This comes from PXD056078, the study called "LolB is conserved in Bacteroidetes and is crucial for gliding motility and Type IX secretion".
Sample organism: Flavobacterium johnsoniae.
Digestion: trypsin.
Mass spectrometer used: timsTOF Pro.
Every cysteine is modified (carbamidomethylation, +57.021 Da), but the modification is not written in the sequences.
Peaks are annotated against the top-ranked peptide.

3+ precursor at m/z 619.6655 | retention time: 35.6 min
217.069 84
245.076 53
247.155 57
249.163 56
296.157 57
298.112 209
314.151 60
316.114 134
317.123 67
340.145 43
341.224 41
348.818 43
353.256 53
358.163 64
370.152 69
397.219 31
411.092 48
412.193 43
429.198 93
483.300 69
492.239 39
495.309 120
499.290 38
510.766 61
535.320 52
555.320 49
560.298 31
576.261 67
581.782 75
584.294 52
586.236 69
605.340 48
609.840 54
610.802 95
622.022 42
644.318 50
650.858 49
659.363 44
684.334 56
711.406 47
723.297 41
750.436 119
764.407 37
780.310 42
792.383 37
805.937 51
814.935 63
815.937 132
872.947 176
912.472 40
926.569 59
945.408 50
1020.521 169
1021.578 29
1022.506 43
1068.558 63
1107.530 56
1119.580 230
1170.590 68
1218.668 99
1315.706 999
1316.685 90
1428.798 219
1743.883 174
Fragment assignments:
1315.706 y(12)
1119.580 y(10)
1428.798 y(13)
1743.883 y(16)
1020.521 y(9)
316.114 internal DEA
1218.668 y(11)
429.198 b(4)
358.163 b(3)
814.935 y(15)++
510.766 y(9)++
609.840 y(11)++
245.076 internal DE
805.937 y(15)-H2O++
340.145 b(3)-H2O
492.239 y(4)
560.298 y(10)++
Candidate: IDEALPVVSEAKLDETK, near certain, 99%
Theoretical neutral mass: 1855.9779 Da; Share of listed intensity explained: 46%; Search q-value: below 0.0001; Organism: Flavobacterium johnsoniae; Stretches of unproven order: S9-L13, D14-K17